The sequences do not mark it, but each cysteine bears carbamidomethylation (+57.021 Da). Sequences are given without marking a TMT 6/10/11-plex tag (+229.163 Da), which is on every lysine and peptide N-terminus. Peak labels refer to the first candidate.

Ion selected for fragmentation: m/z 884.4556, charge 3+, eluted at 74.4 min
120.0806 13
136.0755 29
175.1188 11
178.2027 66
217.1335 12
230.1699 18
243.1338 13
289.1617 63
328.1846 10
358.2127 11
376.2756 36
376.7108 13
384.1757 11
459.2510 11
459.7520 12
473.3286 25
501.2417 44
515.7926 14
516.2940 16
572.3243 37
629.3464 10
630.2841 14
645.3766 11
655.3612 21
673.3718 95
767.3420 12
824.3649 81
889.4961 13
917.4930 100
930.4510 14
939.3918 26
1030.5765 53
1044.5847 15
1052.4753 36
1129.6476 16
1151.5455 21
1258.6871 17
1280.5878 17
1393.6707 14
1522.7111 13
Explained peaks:
  175.1188 y1
  289.1617 y3
  501.2417 y5
  630.2841 y6
  767.3420 y7
  384.1757 y7 2+
  824.3649 y8
  939.3918 y9
  1052.4753 y10
  1151.5455 y11
  1280.5878 y12
  1393.6707 y13
  1522.7111 y14
  572.3243 b3
  673.3718 b4
  917.4930 b6
  1030.5765 b7
  1129.6476 b8
  1258.6871 b9
  655.3612 b4-H2O
  645.3766 a4
  889.4961 a6
  243.1338 internal EL
  328.1846 internal VLD
  358.2127 internal PFL
  120.0806 immonium F
  230.1699 whole tag
Peptide call: DVQTPFLVELEVLDGHEPDGGR
Reliability: 99%
Alternative assignments: -
PTMs: only the fixed ones; Molecular formula: C114[13C]4H184N29[15N]O39; Intensity explained: 74%; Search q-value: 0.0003; Precursor neutral mass: 2650.345 Da

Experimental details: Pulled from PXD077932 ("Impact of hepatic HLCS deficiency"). Species of origin: Mus musculus. Experimental condition: run type: fraction series; material: liver; genotype: Hlcs floxed; time: 24 h fasted; tmt mix: eGFP-injected control and iCre-injected Hlcs liver knockout; fraction: 15. The peptides result from digestion with trypsin. Fragmentation by HCD; spectra measured on Orbitrap Fusion Lumos.